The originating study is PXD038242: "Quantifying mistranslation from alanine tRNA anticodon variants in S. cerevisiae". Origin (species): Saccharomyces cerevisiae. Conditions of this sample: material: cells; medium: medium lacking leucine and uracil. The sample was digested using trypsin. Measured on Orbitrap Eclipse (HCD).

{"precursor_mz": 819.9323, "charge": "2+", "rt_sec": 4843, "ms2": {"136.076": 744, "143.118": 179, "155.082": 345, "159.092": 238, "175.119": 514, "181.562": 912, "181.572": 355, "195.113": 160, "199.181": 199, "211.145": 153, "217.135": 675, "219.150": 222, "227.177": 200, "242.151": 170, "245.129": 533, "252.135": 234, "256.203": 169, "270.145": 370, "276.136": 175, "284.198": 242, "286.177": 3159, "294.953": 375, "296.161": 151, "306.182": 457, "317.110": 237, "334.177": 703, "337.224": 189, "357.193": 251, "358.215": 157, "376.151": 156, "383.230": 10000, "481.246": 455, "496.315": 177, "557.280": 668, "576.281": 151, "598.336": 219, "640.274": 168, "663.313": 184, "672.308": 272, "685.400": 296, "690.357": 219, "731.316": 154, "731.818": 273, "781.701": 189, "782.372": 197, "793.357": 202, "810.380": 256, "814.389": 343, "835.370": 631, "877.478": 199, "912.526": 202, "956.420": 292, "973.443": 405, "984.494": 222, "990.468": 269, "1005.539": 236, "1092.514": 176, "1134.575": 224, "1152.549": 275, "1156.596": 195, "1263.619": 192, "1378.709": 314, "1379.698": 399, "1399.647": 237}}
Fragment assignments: 136.08 [imm(Y)] | 143.12 [a1] | 155.08 [internal PG] | 195.11 [internal PP] | 211.15 [internal LP] | 252.14 [internal PPG] | 256.20 [internal K[Acetyl]L-CO] | 284.20 [internal K[Acetyl]L] | 286.18 [y3] | 306.18 [a2] | 334.18 [b2] | 383.23 [y4] | 481.25 [b3] | 496.32 [y5] | 793.36 [b7-NH3] | 810.38 [b7] | 956.42 [b8-NH3] | 973.44 [b8]
Possible sequences: {"K[Acetyl]YFSAGNYK[Acetyl]LPPGI": "good, 90%"}
PTMs: acetylation on K1 and acetylation on K9
Calculated monoisotopic mass: 1637.8453 Da
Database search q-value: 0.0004
Taxon: Saccharomyces cerevisiae
Order not shown by the fragments: K1-Y2, S4-N7, P12-I14